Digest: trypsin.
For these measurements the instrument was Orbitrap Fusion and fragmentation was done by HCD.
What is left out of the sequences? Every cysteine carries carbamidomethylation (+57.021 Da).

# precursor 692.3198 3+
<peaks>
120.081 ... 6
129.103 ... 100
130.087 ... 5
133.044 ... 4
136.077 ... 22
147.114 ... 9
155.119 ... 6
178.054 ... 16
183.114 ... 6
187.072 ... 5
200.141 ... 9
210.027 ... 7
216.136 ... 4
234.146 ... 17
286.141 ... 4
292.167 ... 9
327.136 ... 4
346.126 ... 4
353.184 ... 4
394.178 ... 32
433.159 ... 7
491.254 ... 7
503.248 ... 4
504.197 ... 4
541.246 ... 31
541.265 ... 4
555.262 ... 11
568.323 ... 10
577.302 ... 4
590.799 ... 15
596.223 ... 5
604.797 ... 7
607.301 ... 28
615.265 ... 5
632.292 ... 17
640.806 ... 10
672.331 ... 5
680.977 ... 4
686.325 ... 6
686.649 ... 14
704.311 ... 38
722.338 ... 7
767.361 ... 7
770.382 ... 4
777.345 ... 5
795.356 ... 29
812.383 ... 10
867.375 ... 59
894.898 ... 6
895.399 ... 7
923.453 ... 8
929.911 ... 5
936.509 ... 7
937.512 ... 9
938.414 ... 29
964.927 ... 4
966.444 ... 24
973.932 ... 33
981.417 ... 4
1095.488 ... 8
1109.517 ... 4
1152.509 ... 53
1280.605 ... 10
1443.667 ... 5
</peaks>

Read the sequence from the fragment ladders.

A neutral mass of 2073.938 Da follows from the precursor at m/z 692.3198 with charge 3+.

The y series goes from the C-terminus, and its starting value is water plus a proton (19.018):
y1 147.114: +128.096 = K
y2 234.146: +87.032 = S
y3 394.178: +160.032 = C(+57.02)
y4 541.246: +147.068 = F
y5 704.311: +163.065 = Y
y6 867.375: +163.064 = Y
y7 966.444: +99.069 = V
y8 1095.488: +129.044 = E
y9 1152.509: +57.021 = G
y10 1280.605: +128.096 = K
y11 1443.667: +163.062 = Y
How far from the last y ion to MH+? 631.28 = a stretch that the mass alone does not identify

The b series goes from the N-terminus, and its starting value is a proton (1.007):
b2 200.141: +199.134 = tentatively A + K, order unknown
b? 503.248: +303.107 = a stretch that the mass alone does not identify
b? 632.292: +129.044 = E
b? 795.356: +163.064 = Y
b? 923.453: +128.097 = K
b? 1109.517: +186.064 = tentatively W, or A + D, or E + G, order unknown

These steps get as far as [199.134][303.107]EYKGEVYYFCSK, leaving the gaps open.

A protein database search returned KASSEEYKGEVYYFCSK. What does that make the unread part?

199.134: KA, 199.132 by calculation
303.107: SSE, 303.107 by calculation
Calculated mass 2073.935 Da; observed 2073.938 Da.

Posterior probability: 99%
Labelled peaks: imm F = 120.081, y1-H2O+ = 129.103, y1-NH3+ = 130.087, imm C(cam) = 133.044, imm Y = 136.077, y1+ = 147.114, b2-NH3+ = 183.114, int(GE) = 187.072, b2+ = 200.141, y2-H2O+ = 216.136, y2+ = 234.146, int(GEV) = 286.141, int(YK) = 292.167, int(YY) = 327.136, int(SEE) = 346.126, y3+ = 394.178, int(SSEE) = 433.159, b5+ = 503.248, y4+ = 541.246, b10++ = 555.262, b11++ = 604.797, b6-NH3+ = 615.265, b6+ = 632.292, y10++ = 640.806, b12++ = 686.325, prec-NH3+++ = 686.649, y5+ = 704.311, y11++ = 722.338, a7+ = 767.361, b7-H2O+ = 777.345, b7+ = 795.356, y6+ = 867.375, y14++ = 894.898, y14++ 13C = 895.399, b8+ = 923.453, y15++ = 938.414, b16++ = 964.927, y7+ = 966.444, y16++ = 973.932, y8+ = 1095.488, b10+ = 1109.517, y9+ = 1152.509, y10+ = 1280.605, y11+ = 1443.667